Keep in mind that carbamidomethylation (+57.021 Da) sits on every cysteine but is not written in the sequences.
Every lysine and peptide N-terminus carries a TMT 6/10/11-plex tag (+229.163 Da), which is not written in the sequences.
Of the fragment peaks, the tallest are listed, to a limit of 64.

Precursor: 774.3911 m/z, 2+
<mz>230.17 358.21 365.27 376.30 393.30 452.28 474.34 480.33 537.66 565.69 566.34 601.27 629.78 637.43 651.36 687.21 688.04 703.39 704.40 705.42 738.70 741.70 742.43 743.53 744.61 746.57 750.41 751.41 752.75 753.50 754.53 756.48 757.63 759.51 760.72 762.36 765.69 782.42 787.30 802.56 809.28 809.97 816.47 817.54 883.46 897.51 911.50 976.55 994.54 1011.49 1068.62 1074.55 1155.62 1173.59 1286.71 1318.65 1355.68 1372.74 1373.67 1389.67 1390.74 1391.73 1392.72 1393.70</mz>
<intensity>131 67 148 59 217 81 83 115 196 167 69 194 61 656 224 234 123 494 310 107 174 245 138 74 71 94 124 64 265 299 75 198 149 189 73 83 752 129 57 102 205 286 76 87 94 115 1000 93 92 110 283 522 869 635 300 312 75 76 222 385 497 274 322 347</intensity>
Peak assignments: 474.34 (y4); 637.43 (y5 +Y); 897.51 (y7 +ME); 1011.49 (y8 +N); 1068.62 (y9 +G); 1155.62 (y10 +S); 393.30 (b1 +Y); 480.33 (b2 +S); 651.36 (b4 +GN); 782.42 (b5 +M); 911.50 (b6 +E); 1074.55 (b7 +Y); 1173.59 (b8 +V); 1286.71 (b9 +I); 1373.67 (b10 +S); 358.21 (y3-NH3); 994.54 (y8-NH3); 1355.68 (b10-H2O); 365.27 (a1); 452.28 (a2); 883.46 (a6); 765.69 (precursor-H2O 2+)
ID: YSGNMEYVISR - firm
Modifications: only the fixed ones
Mass error: +1.5 ppm
Explained intensity: 47%
Cleavages seen: 10 of 10
Organism: Homo sapiens
Measured neutral mass: 1546.768 Da
Order taken from the database: none

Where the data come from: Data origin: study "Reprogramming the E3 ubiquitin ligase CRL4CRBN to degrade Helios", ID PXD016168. This sample is of Homo sapiens origin. Sample conditions: run type: fraction series; strain: Jurkat; material: cells; health: T-cell acute lymphoblastic leukemia cell line; time: 4 hours; tmt channels: vehicle (DMSO) x3, ALV1 1 µM, ALV2 1 µM; fraction: 22. The protease here was trypsin. Acquired on Orbitrap Fusion Lumos with CID. Low-resolution MS/MS; allow 0.5 m/z on fragment masses.